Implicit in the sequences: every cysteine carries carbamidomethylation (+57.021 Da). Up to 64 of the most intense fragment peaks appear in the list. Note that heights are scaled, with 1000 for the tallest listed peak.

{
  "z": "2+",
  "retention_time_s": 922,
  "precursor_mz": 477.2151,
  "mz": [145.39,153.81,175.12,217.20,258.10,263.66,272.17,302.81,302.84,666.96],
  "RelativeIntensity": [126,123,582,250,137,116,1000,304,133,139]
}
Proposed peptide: HHYEDPR (90%)
Modifications: none; Formula: C41H56N14O13; Error: +0.5 ppm; Matched intensity: 54%; From protein: NADH-quinone oxidoreductase subunit E (nuoE, B4EZC7); Residues the ladder does not order: H1-D5
Ions assigned:
mz,ion
272.17,y2
175.12,y1

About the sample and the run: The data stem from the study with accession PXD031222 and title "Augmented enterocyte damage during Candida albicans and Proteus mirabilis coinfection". Species listed for the study: Candida albicans and Proteus mirabilis HI4320. The peptides come from proteins digested with trypsin. These spectra were measured on Q Exactive HF.